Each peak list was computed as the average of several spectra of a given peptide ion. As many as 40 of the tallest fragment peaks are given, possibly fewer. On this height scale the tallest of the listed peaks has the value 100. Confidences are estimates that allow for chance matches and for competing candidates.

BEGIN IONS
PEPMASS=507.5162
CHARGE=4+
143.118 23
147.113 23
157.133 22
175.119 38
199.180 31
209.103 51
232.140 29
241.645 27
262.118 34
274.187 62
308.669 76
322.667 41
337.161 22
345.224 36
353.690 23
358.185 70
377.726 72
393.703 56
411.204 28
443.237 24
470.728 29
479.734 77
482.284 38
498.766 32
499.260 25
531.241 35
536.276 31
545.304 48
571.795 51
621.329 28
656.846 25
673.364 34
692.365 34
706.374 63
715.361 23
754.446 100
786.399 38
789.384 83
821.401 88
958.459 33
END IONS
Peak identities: 175.12 is y1+ +R, 232.14 is y2+ +G, 345.22 is y3+ +I, 482.28 is y4+ +H, 241.65 is y4++, 706.37 is y6+ +SH, 353.69 is y6++, 821.40 is y7+ +N[Deamidated], 411.20 is y7++, 958.46 is y8+ +H, 479.73 is y8++, 536.28 is y9++ +L, 571.80 is y10++ +A, 621.33 is y11++ +V, 656.85 is y12++ +A, 692.37 is y13++ +A, 209.10 is b2+ +AH, 337.16 is b3+ +Q, 531.24 is b5+ +HG, 322.67 is b6++ +I, 715.36 is b7+ +A, 358.19 is b7++, 786.40 is b8+ +A, 393.70 is b8++, 443.24 is b9++ +V, 470.73 is y8-H2O++
Hits:
  AHQHGIAAVALHN[Deamidated]SHHIGR	99%
Mods: deamidation on N13; Chemical formula: C87H135N33O24; Calculated monoisotopic mass: 2026.0358 Da; Intensity explained: 61%; Cleavages seen: 15 of 18; Protein match: Hydroxycarboxylate dehydrogenase B (hcxB, P30178)

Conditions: Organism of origin: Escherichia coli. Peptide fragmentation: HCD.